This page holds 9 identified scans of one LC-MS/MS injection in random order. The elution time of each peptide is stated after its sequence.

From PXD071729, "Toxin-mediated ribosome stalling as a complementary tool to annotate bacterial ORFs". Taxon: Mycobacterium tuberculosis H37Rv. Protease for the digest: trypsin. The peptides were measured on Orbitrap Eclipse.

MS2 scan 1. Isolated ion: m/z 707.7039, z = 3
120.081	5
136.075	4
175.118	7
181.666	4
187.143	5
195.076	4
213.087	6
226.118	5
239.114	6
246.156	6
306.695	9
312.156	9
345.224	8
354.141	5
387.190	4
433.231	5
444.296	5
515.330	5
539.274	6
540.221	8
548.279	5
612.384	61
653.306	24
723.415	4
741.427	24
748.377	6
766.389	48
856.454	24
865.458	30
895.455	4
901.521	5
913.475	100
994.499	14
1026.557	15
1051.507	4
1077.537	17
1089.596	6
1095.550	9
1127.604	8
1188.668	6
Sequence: THDWLLVETLGDEPAVVAR
Confidence in the match: 99%
Not ruled out: n/a
Annotated peaks:
ion	m/z
y_1	175.118
b_2	239.114
y_2	246.156
y_6 2+	306.695
y_3	345.224
b_3	354.141
internal TLGD	387.190
b_7 2+	433.231
y_4	444.296
y_5	515.330
b_9-H2O 2+	539.274
b_4	540.221
b_9 2+	548.279
y_6	612.384
b_5	653.306
y_7-H2O	723.415
y_7	741.427
b_6-H2O	748.377
b_6	766.389
y_8	856.454
b_7	865.458
y_9-H2O	895.455
y_9	913.475
b_8	994.499
y_10	1026.557
b_9-H2O	1077.537
b_9	1095.550
y_11	1127.604
Elution time: 101.4 minutes

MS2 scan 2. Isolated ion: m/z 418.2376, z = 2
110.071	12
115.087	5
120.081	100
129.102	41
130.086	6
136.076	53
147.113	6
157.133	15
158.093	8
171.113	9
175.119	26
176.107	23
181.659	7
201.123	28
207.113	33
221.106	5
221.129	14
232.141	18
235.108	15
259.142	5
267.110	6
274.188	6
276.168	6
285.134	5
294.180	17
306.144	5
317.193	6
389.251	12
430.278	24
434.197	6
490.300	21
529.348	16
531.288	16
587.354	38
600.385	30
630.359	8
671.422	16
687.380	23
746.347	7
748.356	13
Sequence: FTPTITR
Confidence in the match: 98%
Not ruled out: n/a
Annotated peaks:
ion	m/z
imm. F	120.081
y_1-NH3	158.093
y_1	175.119
a_2	221.129
y_2-NH3	259.142
y_2	276.168
y_5 2+	294.180
y_3	389.251
y_4	490.300
y_5	587.354
Apparently also in the isolation window: YAAVLAAR (2+), giving b_2 235.108, b_3 306.144, y_3 317.193, y_4 430.278, y_5 529.348, y_6 600.385, y_7 671.422
Elution time: 47.6 minutes

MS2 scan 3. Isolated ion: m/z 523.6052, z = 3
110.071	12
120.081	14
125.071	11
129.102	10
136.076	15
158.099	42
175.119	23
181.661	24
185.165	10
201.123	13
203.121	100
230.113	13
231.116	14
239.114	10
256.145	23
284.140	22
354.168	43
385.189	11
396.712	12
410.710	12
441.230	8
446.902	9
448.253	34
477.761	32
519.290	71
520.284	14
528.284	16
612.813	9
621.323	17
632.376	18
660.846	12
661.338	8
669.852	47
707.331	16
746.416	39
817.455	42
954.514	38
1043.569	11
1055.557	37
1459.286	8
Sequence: MVPWTHANIASSVR
Confidence in the match: 99%
Not ruled out: n/a
Annotated peaks:
ion	m/z
imm. H	110.071
y_1	175.119
a_2	203.121
b_2	231.116
internal TH	239.114
internal PW-CO	256.145
internal PW	284.140
internal PWT	385.189
y_12 3+	446.902
y_4	448.253
y_9 2+	477.761
y_5	519.290
y_10 2+	528.284
y_11-NH3 2+	612.813
y_11 2+	621.323
y_6	632.376
y_12-H2O 2+	660.846
y_12-NH3 2+	661.338
y_12 2+	669.852
internal PWTHAN	707.331
y_7	746.416
y_8	817.455
y_9	954.514
y_10	1055.557
Elution time: 72.4 minutes

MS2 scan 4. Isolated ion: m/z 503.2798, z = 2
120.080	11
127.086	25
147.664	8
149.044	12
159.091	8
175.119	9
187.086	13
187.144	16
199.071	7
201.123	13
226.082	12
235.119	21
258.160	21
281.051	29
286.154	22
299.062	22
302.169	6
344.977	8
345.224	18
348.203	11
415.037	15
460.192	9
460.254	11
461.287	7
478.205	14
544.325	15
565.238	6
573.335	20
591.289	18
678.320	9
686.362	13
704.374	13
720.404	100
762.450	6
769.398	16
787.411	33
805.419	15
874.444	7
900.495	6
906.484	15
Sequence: VWFLDAVR
Confidence in the match: 99%
Not ruled out: n/a
Annotated peaks:
ion	m/z
imm. F	120.080
imm. W	159.091
y_1	175.119
a_2	258.160
b_2	286.154
y_3	345.224
y_4	460.254
y_5	573.335
y_6	720.404
y_7	906.484
Elution time: 100.4 minutes

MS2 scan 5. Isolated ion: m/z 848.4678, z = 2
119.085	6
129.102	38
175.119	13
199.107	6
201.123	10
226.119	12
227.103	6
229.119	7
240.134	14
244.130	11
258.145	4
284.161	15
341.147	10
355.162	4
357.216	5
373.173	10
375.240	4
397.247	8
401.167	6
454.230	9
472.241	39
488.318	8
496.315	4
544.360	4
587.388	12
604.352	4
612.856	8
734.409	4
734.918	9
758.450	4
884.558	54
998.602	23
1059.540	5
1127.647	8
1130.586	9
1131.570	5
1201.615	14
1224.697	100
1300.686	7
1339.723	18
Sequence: VEKDPENPTVVLTVR
Confidence in the match: 99%
Not ruled out: n/a
Annotated peaks:
ion	m/z
y_1	175.119
internal PT	199.107
a_2	201.123
internal PE	227.103
b_2	229.119
internal EK-H2O	240.134
internal KD	244.130
internal EK	258.145
internal PEN	341.147
internal EKD-H2O	355.162
b_3	357.216
internal EKD	373.173
y_3	375.240
internal PTVV	397.247
b_4-H2O	454.230
b_4	472.241
y_4	488.318
y_5	587.388
y_11 2+	612.856
y_13 2+	734.409
y_8	884.558
y_9	998.602
y_10	1127.647
y_11	1224.697
y_12	1339.723
Elution time: 67.6 minutes

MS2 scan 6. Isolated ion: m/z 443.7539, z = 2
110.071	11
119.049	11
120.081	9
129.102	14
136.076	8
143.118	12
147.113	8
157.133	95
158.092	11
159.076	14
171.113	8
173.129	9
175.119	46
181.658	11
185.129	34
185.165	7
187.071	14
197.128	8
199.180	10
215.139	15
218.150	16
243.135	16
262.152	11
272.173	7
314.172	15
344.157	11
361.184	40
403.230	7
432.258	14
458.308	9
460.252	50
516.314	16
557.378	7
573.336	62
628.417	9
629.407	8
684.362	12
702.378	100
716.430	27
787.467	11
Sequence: ALELVGER
Confidence in the match: 99%
Not ruled out: n/a
Annotated peaks:
ion	m/z
a_2	157.133
y_1-NH3	158.092
internal GE-CO	159.076
y_1	175.119
b_2	185.129
internal GE	187.071
internal LE-CO	215.139
internal LE	243.135
b_3	314.172
y_3-NH3	344.157
y_3	361.184
y_4	460.252
y_5	573.336
y_6-H2O	684.362
y_6	702.378
Elution time: 57.5 minutes

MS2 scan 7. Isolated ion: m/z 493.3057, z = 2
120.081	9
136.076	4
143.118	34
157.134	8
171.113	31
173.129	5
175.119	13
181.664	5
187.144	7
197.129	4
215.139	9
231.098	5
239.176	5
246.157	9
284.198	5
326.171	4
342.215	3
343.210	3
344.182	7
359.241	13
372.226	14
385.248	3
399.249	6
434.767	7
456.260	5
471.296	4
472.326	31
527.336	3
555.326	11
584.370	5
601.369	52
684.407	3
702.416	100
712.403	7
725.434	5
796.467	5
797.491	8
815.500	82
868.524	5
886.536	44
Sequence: VALTELLAR
Confidence in the match: 99%
Not ruled out: n/a
Annotated peaks:
ion	m/z
a_2	143.118
b_2	171.113
y_1	175.119
internal LT-CO	187.144
internal LT-H2O	197.129
internal LT	215.139
internal TE	231.098
y_2	246.157
b_3	284.198
internal LTE-H2O	326.171
y_3-NH3	342.215
internal LTE	344.182
y_3	359.241
b_4	385.248
y_7-H2O 2+	399.249
y_8-H2O 2+	434.767
y_4	472.326
y_5	601.369
y_6-H2O	684.407
y_6	702.416
y_7-H2O	797.491
y_7	815.500
y_8-H2O	868.524
y_8	886.536
Apparently also in the isolation window: RADLVIGAVLVPGAK (3+), giving y_4 372.226, b_4 456.260, y_5 471.296, b_5 555.326, b_7 725.434, b_8 796.467
Elution time: 90.8 minutes

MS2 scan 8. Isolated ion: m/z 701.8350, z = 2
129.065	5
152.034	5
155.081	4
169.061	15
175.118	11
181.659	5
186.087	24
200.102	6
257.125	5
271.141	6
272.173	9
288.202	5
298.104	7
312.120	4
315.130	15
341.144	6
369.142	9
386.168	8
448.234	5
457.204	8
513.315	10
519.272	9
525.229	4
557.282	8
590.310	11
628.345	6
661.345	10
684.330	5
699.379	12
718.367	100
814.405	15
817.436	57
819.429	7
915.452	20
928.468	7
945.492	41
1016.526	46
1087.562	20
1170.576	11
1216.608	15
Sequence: MTGPTTDADAAVPR
Confidence in the match: 99%
Not ruled out: n/a
Annotated peaks:
ion	m/z
y_1	175.118
y_2	272.173
y_5	513.315
y_11 2+	557.282
y_6	628.345
y_7	699.379
y_8	814.405
y_9	915.452
y_12	1170.576
Apparently also in the isolation window: GQEAAQVGAAAC[+57.0215]LR (2+), giving b_2 186.087, y_2 288.202, b_3 315.130, b_4 386.168, y_3 448.234, b_5 457.204, y_4 519.272, y_5 590.310, y_6 661.345, b_7 684.330, y_7 718.367, y_8 817.436, y_9 945.492, y_10 1016.526, y_11 1087.562, y_12 1216.608
Elution time: 51.5 minutes

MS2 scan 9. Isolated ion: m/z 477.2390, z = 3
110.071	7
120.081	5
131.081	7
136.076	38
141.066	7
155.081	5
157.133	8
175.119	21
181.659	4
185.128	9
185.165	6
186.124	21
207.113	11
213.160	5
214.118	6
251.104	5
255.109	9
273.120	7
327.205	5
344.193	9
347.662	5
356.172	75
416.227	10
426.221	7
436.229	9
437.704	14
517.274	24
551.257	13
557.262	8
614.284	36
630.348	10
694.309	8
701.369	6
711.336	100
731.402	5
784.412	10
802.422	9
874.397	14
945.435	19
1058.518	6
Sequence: GTNVIAYPGMNHR
Confidence in the match: 99%
Not ruled out: n/a
Annotated peaks:
ion	m/z
imm. H	110.071
a_2	131.081
imm. Y	136.076
b_2-H2O	141.066
internal PG	155.081
internal IA-CO	157.133
y_1	175.119
internal IA	185.128
internal VI-CO	185.165
internal NV-CO	186.124
internal VI	213.160
internal NV	214.118
b_3-H2O	255.109
b_3	273.120
internal NVI	327.205
y_6-NH3 2+	347.662
y_6 2+	356.172
y_3	426.221
y_7 2+	437.704
y_4	557.262
y_5	614.284
y_6-NH3	694.309
b_7-H2O	701.369
y_6	711.336
y_7	874.397
y_8	945.435
y_9	1058.518
Apparently also in the isolation window: RQPFTATITGSPR (3+), giving y_4 416.227, y_5 517.274, y_7 731.402, b_7 802.422
Elution time: 56.1 minutes